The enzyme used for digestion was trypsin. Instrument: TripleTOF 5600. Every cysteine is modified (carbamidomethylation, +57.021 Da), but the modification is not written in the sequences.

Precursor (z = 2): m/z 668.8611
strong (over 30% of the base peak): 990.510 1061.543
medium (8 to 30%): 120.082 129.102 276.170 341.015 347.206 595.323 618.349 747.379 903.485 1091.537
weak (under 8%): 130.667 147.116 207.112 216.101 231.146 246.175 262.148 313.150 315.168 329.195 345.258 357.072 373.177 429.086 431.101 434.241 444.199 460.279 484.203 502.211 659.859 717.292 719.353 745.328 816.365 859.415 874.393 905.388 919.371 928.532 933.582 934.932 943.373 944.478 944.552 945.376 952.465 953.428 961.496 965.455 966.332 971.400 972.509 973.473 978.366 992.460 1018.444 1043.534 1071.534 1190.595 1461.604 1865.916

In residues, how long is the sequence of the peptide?
A total of 13 residues.

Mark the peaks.
mz,ion
460.279,y(4)
618.349,y(6)
747.379,y(7)
903.485,y(9)
990.510,y(10)
1061.543,y(11)
595.323,y(12)++
276.170,b(2)
347.206,b(3)
434.241,b(4)
992.460,b(10)
1091.537,b(11)
1190.595,b(12)
129.102,y(1)-H2O
972.509,y(10)-H2O
973.473,y(10)-NH3
1043.534,y(11)-H2O
329.195,b(3)-H2O
859.415,b(9)-H2O
659.859,parent-H2O++
315.168,internal ASGV
120.082,immonium F

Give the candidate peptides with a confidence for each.
FKASGVEGTDVVK, high